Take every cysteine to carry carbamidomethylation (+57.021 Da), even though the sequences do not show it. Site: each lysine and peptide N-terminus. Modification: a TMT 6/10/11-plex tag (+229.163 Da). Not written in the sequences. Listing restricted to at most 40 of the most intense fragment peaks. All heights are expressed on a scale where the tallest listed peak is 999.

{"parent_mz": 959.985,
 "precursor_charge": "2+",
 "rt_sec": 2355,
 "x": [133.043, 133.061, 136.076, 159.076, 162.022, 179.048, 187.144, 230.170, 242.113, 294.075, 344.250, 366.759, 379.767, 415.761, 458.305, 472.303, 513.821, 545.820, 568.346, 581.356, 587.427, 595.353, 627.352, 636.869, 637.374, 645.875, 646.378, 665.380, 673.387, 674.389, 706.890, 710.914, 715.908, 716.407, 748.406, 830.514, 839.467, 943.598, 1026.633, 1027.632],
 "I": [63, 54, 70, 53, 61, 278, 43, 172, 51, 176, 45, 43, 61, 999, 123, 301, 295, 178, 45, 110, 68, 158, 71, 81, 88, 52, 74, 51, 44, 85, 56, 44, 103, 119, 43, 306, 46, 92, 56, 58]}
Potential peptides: {"KGADIM(ox)YTGTLDC": "99%"}
Modified residues: oxidation on M6; Molecular formula: C76[13C]8H137N17[15N]2O27S2; Calculated monoisotopic mass: 1917.9582 Da; Intensity explained: 32%; Bond coverage: 7 of 12; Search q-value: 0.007; Organism: Mus musculus; Neutral mass: 1917.955 Da; Termini: one end was not made by the enzyme; Residues the ladder does not order: G2-D4, T8-L11
Peak labels: {"Imm-C(cam)": 133.04, "Imm-Y": 136.08, "y1": 179.05, "intact tag": 230.17, "y2": 294.08, "b6 2+": 545.82, "b1": 587.43, "b7 2+": 627.35, "b4": 830.51, "b5": 943.60, "b6-CH4SO": 1026.63, "b6-CH4SO isotope": 1027.63}

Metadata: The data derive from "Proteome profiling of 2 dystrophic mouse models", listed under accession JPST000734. Origin (species): Mus musculus. Sample details: strain: C57BL/6 background; material: tibialis anterior muscle; health: mixed: healthy and Duchenne muscular dystrophy models; time: 80 weeks of age; multiplexed genotypes: wild type, mdx, mdx52 (3 mice each); fraction: IEF fraction 26. Proteolysis: trypsin. Acquisition details: instrument Q Exactive, fragmentation HCD.